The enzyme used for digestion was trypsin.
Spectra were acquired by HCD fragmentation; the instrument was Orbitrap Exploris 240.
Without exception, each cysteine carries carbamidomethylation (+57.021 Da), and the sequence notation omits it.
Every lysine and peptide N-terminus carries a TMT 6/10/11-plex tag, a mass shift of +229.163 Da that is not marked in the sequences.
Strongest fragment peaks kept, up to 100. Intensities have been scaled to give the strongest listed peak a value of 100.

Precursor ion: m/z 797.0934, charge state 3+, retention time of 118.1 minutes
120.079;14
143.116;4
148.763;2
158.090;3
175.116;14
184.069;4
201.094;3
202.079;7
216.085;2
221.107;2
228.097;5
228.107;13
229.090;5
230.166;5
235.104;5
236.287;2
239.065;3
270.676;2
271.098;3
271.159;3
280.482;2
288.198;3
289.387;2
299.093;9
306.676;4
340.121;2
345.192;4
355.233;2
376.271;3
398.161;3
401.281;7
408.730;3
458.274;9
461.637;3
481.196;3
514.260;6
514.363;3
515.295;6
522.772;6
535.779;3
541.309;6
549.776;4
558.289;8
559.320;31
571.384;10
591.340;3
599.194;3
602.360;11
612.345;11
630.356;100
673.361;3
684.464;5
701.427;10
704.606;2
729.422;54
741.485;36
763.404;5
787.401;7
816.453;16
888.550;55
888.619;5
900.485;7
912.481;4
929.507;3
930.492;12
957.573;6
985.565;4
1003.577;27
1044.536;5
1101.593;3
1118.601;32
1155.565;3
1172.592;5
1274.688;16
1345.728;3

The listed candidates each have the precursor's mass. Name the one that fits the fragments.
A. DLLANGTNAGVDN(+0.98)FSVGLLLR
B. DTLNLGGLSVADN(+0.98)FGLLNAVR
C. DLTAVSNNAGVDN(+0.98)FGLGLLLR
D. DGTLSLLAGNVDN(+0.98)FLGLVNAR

C; DLTAVSNNAGVDN(+0.98)FGLGLLLR.

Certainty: secure, 99%
Assignments:
630.36	b4
888.55	y8
729.42	b5
741.49	y7
1118.60	y10
559.32	b3
1003.58	y9
816.45	b6
1274.69	y12
120.08	F immonium
175.12	y1
930.49	b7
602.36	a4
612.35	b4-H2O
571.38	y5
701.43	a5
458.27	b2
787.40	y15^2
401.28	y3
202.08	SN internal
541.31	b3-H2O
1172.59	b10
229.09	NN internal
1044.54	b8
684.46	y6
230.17	intact tag
345.19	b1
184.07	SN-H2O internal
912.48	b7-H2O
158.09	y1-NH3
288.20	y2
673.36	y13^2
1345.73	y13
1155.57	b10-NH3
201.09	NN-CO internal
514.36	y4